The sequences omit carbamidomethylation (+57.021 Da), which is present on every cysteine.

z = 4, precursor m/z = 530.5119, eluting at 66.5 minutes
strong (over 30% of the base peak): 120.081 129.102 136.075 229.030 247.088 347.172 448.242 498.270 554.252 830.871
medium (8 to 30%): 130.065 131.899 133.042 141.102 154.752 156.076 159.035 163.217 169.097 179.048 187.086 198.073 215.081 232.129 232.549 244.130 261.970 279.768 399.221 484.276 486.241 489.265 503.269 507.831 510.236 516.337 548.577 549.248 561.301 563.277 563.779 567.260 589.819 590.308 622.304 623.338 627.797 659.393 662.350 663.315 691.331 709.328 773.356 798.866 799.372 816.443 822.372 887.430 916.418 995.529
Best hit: KDEM[+15.9949]ARHLQEYQDLLNV isolated at M+1 (0.99)
Theoretical neutral mass: 2117.0212 Da
Bonds covered: 8 of 16
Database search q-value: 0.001
Measured neutral mass: 2118.018 Da (M+1 peak)
Peak labels: 232.129 y2, 244.130 b2, 187.086 b3^2, 563.277 b9^2, 627.797 b10^2, 709.328 b11^2, 773.356 b12^2, 830.871 b13^2, 554.252 b13^3, 136.075 imm Y, 563.779 b9^2+i

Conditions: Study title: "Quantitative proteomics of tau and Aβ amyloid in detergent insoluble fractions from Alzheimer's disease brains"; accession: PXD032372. The analysed material came from Homo sapiens. Sample details: material: frontal cortex; clinical group: Alzheimer's disease. Digestion of the proteins employed Lys-N. The fragmentation method was HCD, and the measurements were made on Orbitrap Eclipse.